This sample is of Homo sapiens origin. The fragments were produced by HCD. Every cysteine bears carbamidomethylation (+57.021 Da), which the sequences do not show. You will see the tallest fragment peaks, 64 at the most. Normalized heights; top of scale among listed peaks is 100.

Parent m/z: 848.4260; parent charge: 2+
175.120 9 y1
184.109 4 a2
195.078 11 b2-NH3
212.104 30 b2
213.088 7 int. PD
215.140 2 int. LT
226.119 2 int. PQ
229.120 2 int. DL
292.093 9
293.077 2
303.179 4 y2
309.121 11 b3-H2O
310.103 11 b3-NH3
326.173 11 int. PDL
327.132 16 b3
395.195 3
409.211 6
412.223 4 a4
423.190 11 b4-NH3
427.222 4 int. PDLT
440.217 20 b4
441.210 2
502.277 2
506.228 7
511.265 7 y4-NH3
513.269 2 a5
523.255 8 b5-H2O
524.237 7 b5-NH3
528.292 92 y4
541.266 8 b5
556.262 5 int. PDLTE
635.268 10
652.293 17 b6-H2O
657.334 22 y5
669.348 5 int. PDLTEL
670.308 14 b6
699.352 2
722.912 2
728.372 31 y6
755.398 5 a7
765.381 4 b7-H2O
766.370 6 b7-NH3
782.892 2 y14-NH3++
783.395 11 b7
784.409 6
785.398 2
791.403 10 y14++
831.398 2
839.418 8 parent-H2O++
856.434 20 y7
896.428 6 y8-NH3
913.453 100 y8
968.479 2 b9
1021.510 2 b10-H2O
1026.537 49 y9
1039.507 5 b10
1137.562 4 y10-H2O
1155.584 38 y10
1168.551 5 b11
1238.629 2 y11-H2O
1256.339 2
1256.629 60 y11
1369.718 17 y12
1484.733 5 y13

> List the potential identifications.
1. NPDLTELGQAEPQQR (firm)

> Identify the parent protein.
E3 ubiquitin-protein ligase CBL-C (CBLC, Q9ULV8), residues 316 to 330.

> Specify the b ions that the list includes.
b2, b3, b4, b5, b6, b7, b9, b10 and b11.

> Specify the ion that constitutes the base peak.
Peak at m/z 913.453, assigned y8: the last 8 residues (GQAEPQQR), charge 1+.

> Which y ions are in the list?
y1, y2, y4, y5, y6, y7, y8, y9, y10, y11, y12, y13 and y14.